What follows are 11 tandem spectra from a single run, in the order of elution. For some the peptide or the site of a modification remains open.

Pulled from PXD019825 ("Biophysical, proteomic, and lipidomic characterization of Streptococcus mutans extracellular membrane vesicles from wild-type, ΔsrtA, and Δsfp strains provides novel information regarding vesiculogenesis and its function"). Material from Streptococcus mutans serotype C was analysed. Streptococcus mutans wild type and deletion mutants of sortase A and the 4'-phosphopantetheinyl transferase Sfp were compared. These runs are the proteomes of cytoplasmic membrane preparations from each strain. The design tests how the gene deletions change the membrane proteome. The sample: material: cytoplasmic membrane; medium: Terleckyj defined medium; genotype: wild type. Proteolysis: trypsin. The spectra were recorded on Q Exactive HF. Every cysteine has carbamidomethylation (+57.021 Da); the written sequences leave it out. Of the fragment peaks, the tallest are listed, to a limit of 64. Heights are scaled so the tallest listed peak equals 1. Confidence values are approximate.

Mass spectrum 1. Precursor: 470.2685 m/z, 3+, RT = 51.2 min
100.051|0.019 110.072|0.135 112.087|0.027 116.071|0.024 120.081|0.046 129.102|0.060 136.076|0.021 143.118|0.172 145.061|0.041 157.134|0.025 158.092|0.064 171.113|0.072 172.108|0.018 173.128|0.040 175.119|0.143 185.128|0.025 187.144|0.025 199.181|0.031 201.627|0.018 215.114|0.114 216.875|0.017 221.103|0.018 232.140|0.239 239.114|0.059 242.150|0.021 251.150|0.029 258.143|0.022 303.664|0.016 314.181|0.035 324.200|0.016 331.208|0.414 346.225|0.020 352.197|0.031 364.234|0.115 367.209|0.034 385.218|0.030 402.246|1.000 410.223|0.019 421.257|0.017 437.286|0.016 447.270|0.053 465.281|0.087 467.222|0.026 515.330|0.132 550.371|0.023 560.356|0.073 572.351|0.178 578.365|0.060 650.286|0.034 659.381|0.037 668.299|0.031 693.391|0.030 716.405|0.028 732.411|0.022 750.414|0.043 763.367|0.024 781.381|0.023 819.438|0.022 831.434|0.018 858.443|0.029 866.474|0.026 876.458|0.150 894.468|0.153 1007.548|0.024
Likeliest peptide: not identified

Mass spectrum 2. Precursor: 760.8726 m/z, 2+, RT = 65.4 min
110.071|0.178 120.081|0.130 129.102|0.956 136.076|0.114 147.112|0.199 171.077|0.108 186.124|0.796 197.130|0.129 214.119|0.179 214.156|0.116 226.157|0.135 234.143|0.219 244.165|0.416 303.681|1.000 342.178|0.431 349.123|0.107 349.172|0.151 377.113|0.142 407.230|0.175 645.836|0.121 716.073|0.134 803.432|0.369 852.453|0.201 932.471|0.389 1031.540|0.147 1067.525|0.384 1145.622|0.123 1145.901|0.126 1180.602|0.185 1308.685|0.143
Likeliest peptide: no peptide assigned

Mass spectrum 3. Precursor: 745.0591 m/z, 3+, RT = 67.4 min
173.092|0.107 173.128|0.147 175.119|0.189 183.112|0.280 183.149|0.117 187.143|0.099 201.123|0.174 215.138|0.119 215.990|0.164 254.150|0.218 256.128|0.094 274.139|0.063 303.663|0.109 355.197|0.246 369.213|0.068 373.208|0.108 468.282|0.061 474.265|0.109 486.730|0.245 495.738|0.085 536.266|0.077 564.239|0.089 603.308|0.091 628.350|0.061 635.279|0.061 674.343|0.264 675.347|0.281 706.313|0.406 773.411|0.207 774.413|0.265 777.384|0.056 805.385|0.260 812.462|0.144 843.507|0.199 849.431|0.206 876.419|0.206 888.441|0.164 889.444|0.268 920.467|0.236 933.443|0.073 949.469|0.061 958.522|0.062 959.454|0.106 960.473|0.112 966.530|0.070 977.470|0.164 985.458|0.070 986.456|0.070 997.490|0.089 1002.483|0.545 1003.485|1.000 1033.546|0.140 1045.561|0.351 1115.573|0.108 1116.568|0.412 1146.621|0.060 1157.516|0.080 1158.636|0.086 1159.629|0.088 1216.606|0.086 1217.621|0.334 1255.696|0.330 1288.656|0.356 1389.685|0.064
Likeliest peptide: not identified

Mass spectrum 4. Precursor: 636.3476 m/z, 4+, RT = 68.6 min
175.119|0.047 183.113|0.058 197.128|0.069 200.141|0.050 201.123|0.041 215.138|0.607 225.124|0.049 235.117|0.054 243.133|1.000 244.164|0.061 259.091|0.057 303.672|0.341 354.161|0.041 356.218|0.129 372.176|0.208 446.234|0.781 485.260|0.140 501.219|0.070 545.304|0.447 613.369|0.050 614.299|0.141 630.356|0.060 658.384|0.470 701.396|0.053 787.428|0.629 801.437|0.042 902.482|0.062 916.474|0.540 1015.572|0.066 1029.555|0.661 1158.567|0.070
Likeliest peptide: no peptide assigned

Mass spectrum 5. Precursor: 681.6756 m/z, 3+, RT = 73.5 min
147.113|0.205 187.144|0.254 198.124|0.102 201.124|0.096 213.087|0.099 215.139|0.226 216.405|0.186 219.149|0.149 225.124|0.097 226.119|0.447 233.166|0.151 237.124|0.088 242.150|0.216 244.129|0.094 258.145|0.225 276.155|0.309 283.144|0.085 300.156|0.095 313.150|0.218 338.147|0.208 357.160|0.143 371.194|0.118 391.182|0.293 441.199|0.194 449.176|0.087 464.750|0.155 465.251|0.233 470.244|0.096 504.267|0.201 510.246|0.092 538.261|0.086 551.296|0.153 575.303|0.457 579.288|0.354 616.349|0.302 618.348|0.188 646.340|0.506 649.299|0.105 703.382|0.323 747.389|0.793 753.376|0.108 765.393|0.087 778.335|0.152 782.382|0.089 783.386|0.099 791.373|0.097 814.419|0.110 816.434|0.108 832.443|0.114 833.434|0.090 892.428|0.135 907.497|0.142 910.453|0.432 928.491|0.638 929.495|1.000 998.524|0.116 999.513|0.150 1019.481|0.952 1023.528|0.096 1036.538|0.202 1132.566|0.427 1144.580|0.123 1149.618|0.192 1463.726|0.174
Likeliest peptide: LQEAHPDIDIYTAALDEK via the M+1 peak
Match probability: 90%
Next best: -
Molecular formula: C90H140N22O32 | Share of listed intensity explained: 51%
Annotated peaks: 147.113 = y1, 213.087 = int. PD, 225.124 = b2-NH3, 226.119 = int. TAA-H2O, 242.150 = b2, 244.129 = int. TAA, 258.145 = y2-H2O, 276.155 = y2, 300.156 = int. ALD, 338.147 = int. EAH, 371.194 = b3, 391.182 = y3, 441.199 = int. PDID, 504.267 = y4, 510.246 = b9²⁺, 551.296 = a5, 575.303 = y5, 579.288 = b5, 646.340 = y6, 747.389 = y7, 791.373 = b7, 910.453 = y8, 1019.481 = b9, 1023.528 = y9, 1132.566 = b10, 1463.726 = y13

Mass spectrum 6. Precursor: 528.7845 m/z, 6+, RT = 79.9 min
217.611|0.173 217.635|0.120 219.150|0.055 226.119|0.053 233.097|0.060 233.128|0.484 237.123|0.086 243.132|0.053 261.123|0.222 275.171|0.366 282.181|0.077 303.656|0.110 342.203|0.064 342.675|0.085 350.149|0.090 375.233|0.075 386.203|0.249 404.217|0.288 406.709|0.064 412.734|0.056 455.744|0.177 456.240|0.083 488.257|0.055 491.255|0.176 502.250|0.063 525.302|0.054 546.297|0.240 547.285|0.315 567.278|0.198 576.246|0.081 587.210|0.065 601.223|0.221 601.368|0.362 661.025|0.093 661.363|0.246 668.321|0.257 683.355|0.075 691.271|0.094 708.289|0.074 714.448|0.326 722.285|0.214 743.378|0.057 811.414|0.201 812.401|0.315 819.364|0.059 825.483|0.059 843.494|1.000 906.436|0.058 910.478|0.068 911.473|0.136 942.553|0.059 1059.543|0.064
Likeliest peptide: not identified

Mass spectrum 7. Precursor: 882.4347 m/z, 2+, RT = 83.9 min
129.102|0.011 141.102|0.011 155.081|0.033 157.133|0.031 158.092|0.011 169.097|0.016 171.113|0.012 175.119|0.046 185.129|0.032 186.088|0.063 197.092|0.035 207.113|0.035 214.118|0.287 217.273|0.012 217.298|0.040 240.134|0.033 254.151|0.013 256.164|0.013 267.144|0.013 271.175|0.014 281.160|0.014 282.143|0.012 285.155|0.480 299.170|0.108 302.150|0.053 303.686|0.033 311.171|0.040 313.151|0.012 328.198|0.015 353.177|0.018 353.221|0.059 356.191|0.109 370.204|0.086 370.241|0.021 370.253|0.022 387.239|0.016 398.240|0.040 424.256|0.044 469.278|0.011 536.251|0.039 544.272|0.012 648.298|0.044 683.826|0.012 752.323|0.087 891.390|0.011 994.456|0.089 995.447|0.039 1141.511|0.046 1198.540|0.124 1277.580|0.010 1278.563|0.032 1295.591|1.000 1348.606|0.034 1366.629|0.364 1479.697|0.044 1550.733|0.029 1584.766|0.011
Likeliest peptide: unknown

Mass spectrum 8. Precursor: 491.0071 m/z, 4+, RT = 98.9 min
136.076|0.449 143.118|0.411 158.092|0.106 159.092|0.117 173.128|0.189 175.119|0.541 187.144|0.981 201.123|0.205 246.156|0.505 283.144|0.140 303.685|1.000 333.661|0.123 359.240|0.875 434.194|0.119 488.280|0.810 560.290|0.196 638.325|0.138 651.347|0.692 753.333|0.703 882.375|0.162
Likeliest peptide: unassigned

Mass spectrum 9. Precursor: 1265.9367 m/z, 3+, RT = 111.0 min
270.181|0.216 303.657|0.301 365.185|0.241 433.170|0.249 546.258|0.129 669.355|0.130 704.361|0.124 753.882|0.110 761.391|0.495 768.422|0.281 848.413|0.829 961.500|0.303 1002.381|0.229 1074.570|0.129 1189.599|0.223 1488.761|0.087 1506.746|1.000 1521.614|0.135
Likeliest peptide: unknown

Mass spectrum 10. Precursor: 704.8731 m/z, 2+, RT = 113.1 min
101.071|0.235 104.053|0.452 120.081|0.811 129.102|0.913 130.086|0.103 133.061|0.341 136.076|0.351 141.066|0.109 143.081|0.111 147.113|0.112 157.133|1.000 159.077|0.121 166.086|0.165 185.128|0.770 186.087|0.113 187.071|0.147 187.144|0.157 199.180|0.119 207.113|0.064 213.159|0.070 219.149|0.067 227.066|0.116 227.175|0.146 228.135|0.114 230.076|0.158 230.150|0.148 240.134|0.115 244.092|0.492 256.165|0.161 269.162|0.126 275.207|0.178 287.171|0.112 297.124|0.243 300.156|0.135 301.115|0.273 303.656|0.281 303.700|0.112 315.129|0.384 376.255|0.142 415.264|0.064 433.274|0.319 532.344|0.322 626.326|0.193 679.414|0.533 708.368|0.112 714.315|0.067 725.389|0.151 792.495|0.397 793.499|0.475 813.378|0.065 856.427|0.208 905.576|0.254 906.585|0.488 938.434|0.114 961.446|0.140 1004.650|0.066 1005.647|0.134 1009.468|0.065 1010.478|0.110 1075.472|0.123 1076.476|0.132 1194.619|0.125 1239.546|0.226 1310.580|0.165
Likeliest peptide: unknown
Part of the spectrum fits: LADQAYDFVRDAAANDAVILFVGTKK [z=4] - 147.113 = y1, 185.128 = b2, 275.207 = y2, 300.156 = b3, 376.255 = y3, 433.274 = y4, 532.344 = y5, 679.414 = y6, 792.495 = y7, 905.576 = y8, 1004.650 = y9

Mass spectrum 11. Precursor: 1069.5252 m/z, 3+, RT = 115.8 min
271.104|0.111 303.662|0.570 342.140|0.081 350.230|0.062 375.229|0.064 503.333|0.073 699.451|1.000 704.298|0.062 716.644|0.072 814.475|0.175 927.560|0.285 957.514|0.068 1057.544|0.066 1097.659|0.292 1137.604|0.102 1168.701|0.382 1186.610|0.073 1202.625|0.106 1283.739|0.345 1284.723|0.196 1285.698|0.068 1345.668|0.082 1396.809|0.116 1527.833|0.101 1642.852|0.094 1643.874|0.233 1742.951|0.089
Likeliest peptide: unassigned
Part of the spectrum fits: NSSAGTGFNAANGEWVDMIDAGIIDPVKVTR [z=3] - 503.333 = y4, 699.451 = y6, 814.475 = y7, 927.560 = y8, 1168.701 = y11, 1283.739 = y12, 1396.809 = y13